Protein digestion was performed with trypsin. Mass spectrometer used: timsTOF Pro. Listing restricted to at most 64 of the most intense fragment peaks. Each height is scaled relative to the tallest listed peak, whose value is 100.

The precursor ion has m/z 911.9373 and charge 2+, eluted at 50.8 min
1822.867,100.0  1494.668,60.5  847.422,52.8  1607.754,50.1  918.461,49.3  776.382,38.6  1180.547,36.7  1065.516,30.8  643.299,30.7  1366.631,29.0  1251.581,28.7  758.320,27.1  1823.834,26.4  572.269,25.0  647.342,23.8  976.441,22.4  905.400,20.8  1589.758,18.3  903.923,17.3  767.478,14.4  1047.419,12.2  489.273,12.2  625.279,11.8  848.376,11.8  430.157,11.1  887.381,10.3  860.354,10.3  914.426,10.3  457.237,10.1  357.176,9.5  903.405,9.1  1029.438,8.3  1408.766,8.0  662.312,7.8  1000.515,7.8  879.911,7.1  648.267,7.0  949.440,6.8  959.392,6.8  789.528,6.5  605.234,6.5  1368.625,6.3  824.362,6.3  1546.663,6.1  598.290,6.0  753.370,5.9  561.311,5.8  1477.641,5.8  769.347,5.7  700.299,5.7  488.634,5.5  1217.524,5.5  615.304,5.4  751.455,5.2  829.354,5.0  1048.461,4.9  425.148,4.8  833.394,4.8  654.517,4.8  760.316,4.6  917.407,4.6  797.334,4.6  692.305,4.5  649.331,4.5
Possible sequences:
1. SQIQDADFAAESANLSR | high, 99%
Modified residues: none
Chemical formula: C75H119N23O30
Precursor mass error: +5.9 ppm
Backbone bonds with an ion: 11 of 16
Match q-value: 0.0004
Observed mass: 1821.860 Da
Stretches of unproven order: S1-Q2, S12-A13, N14-R17
Peak identities: 489.273 y(4), 647.342 y(6), 776.382 y(7), 847.422 y(8), 918.461 y(9), 1065.516 y(10), 1180.547 y(11), 1251.581 y(12), 1366.631 y(13), 1494.668 y(14), 1607.754 y(15), 457.237 b(4), 572.269 b(5), 643.299 b(6), 758.320 b(7), 905.400 b(8), 976.441 b(9), 1477.641 y(14)-17, 1589.758 y(15)-18, 625.279 b(6)-18, 887.381 b(8)-18, 959.392 b(9)-17, 615.304 a(6), 903.405 prec-17^2, 357.176 int(IQD), 430.157 int(QDAD)